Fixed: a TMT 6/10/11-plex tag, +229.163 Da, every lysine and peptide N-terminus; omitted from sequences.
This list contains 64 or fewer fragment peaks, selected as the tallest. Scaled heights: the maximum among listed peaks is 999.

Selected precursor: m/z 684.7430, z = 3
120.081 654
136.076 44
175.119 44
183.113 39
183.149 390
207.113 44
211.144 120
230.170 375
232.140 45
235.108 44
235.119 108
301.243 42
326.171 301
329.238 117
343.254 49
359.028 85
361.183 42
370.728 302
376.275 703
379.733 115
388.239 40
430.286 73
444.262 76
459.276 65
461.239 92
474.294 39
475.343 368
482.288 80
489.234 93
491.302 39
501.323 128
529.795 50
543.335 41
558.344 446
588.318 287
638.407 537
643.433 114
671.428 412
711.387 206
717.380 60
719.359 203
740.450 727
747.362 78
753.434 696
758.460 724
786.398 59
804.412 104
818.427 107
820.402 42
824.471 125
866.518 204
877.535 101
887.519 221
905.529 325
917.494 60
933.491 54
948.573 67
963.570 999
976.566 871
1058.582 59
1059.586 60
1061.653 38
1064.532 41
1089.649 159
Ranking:
  VTAGISFAIPIDYVK	99%
PTMs: only the fixed ones | Formula: C92[13C]8H160N18[15N]2O25 | Matched intensity: 78% | Protein: Serine protease HTRA2, mitochondrial (HtrA2, Q9VFJ3) | Protein positions: 285-299 | Taxon: Drosophila melanogaster | Stretches of unproven order: none
Assigned peaks:
ion	m/z
F immonium	120.081
Y immonium	136.076
internal IP-CO	183.149
internal SF-CO	207.113
internal IP	211.144
intact tag	230.170
internal SF	235.108
a1	301.243
internal PID	326.171
b1	329.238
y1	376.275
b2	430.286
y2	475.343
y6²⁺	482.288
internal PIDY	489.234
b3	501.323
b4	558.344
y3	638.407
a5	643.433
b5	671.428
b6-H2O	740.450
y4	753.434
b6	758.460
y5	866.518
a7	877.535
b7-H2O	887.519
b7	905.529
a8	948.573
y6	963.570
b8	976.566
a9	1061.653
b9	1089.649

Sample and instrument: The origin of the sample is Drosophila melanogaster. The sample: run type: fraction series; strain: w1118; material: thorax (skeletal muscle), male; mixed conditions: age 1 week and 8 weeks; fraction: 11. Peptides were produced with trypsin as the protease. The instrument in this experiment was Orbitrap Fusion; ions were fragmented by HCD.